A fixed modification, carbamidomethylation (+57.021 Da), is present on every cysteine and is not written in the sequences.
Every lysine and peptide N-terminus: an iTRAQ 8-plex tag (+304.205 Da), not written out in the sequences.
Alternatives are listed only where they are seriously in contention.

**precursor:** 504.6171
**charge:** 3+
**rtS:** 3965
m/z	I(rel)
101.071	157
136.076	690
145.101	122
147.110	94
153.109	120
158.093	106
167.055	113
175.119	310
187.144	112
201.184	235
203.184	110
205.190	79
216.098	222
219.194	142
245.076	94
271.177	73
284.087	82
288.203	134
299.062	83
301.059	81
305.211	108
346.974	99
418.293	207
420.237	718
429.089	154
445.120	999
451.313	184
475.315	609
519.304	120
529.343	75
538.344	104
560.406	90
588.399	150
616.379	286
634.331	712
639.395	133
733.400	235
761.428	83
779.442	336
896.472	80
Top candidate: DVDVYSQILR
ID confidence: 99%
Not ruled out: none
Explained intensity: 51%; Bond coverage: 8 of 9; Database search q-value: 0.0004; Observed mass: 1510.829 Da
Annotated peaks: 101.07 = Q immonium; 136.08 = Y immonium; 158.09 = y1-NH3; 175.12 = y1; 216.10 = SQ internal; 271.18 = y2-NH3; 288.20 = y2; 305.21 = tag ion; 420.24 = b1; 519.30 = b2; 529.34 = y4; 616.38 = y5; 634.33 = b3; 733.40 = b4; 761.43 = y6-H2O; 779.44 = y6; 896.47 = b5

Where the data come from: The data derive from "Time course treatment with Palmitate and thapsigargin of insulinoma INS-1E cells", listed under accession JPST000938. The sample was taken from Rattus rattus. Experimental condition: material: INS-1E insulinoma cells; strain: INS-1E. Proteins were proteolysed with trypsin. Instrument and fragmentation method: LTQ Orbitrap Velos, HCD.